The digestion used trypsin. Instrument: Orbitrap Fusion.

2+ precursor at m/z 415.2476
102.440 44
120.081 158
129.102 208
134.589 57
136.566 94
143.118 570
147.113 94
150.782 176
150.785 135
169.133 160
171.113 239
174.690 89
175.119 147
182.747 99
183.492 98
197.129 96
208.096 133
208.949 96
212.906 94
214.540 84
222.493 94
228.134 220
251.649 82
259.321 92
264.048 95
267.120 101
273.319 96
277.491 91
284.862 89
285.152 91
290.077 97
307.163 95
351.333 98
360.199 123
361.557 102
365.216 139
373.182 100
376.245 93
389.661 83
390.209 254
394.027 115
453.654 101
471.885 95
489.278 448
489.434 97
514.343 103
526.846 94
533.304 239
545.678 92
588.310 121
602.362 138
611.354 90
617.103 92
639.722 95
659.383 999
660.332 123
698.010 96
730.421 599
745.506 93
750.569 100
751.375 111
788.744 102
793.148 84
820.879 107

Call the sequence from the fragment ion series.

The precursor has m/z 415.2476 and charge 2+, which gives a neutral mass of 828.481 Da.

y ladder, read from the C-terminal end, beginning with water plus a proton (19.018):
y1 175.119: +156.101 = R
y3 390.209: +215.090 = perhaps N + T, or Q + S (order unknown)
y4 489.278: +99.069 = V
y5 602.362: +113.084 = L/I
y6 659.383: +57.021 = G
y7 730.421: +71.038 = A
From the last y ion up to MH+: 99.07 = V

The b series is read from the N-terminus and starts from a proton (1.007):
b2 171.113: +170.106 = perhaps A + V, or G + L/I (order unknown)
b3 228.134: +57.021 = G

Reading, N- to C-terminus: VAGLV<215.090>R (unresolved stretches are given as masses). Mass does not tell L from I, so L stands for either.

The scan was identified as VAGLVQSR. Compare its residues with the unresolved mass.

215.090 = QS (calculated 215.091)
Calculated mass 828.482 Da; observed 828.481 Da.

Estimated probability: 0.99
Peak assignments: 659.383: y6, 730.421: y7, 143.118: a2, 489.278: y4, 390.209: y3, 171.113: b2, 228.134: b3, 175.119: y1, 602.362: y5, 373.182: y3-NH3